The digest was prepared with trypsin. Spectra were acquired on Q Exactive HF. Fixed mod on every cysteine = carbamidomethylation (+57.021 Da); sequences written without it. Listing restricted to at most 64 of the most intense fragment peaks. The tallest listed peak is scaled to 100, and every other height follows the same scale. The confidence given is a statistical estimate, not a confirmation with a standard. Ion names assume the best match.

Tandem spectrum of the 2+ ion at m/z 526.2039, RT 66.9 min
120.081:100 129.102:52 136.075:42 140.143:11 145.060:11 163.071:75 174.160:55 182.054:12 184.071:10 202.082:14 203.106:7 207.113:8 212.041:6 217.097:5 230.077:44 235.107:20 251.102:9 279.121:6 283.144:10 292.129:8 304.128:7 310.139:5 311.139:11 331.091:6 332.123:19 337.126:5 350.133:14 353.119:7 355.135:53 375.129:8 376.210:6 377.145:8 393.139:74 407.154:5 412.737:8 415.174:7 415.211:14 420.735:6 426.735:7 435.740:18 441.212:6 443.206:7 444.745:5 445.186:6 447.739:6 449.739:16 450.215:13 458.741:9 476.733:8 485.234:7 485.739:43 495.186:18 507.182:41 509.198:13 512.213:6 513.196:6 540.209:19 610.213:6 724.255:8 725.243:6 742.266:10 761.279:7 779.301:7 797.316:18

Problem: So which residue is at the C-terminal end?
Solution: G = glycine.

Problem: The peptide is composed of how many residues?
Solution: Residues: 9.

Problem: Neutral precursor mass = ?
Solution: Neutral mass: 1050.393 Da; formula: (m/z − 1.00728) × 2.

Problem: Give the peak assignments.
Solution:
163.071,y2 +SG
310.139,y3 +F
230.077,b2 +ND
393.139,b3 +Y
540.209,b4 +F
742.266,b6 +SD
145.060,y2-18
292.129,y3-18
407.154,y4-18
375.129,b3-18
610.213,b5-17
724.255,b6-18
725.243,b6-17
202.082,a2
512.213,a4
207.113,internal FS-28
217.097,internal FS-18
235.107,internal FS
283.144,internal YF-28
311.139,internal YF
332.123,internal FSD-18
350.133,internal FSD
513.196,internal DYFS
120.081,immonium F
136.075,immonium Y

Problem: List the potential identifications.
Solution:
1) NDYFSDFSG: very strong